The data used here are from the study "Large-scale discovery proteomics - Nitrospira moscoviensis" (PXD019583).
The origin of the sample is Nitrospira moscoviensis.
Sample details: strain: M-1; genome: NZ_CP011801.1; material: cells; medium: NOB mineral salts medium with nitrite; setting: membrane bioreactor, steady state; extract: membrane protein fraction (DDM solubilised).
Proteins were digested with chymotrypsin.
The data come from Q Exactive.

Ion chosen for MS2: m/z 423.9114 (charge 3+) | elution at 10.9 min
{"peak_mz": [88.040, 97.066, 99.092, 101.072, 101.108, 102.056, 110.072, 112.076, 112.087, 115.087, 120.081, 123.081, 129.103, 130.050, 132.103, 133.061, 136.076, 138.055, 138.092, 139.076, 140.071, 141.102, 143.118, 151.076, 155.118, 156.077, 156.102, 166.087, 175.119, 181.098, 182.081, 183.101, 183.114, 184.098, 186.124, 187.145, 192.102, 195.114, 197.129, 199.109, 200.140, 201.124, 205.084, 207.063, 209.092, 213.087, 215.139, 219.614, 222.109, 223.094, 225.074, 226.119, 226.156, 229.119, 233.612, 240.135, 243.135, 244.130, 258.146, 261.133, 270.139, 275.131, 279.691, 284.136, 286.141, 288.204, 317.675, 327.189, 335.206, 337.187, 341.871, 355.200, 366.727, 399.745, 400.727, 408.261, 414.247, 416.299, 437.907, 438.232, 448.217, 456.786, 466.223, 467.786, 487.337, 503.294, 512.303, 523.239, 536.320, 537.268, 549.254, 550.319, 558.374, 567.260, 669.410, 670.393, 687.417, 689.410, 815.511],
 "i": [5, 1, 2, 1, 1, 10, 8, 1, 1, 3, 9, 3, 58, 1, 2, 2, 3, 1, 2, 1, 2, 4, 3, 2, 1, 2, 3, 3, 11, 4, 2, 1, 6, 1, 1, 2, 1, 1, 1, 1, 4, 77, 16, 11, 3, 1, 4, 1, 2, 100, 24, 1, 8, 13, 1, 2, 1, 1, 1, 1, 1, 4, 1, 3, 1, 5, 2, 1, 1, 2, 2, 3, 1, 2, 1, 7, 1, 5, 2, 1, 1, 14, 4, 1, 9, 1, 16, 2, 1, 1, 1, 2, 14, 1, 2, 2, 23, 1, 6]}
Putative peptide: DLEPKEAAKIR (99%)
Mods: none
Theoretical neutral mass: 1268.7089 Da
Precursor error: +2.8 ppm
Cleavages seen: 9 of 10
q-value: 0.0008
Taxon: Nitrospira moscoviensis
Measured neutral mass: 1268.712 Da
Peptide ends: one end was not made by the enzyme
Annotation: 88.040 a1, 101.108 imm K, 102.056 imm E, 112.087 imm R-NH3, 175.119 y1, 200.140 y3-NH3^2+, 201.124 a2, 229.119 b2, 279.691 y5^2+, 288.204 y2, 335.206 y6-H2O^2+, 337.187 int. EPK-H2O, 355.200 int. EPK, 399.745 y7-NH3^2+, 408.261 y7^2+, 416.299 y3, 456.786 y8^2+, 487.337 y4, 512.303 y9-H2O^2+, 558.374 y5, 669.410 y6-H2O, 670.393 y6-NH3, 687.417 y6, 815.511 y7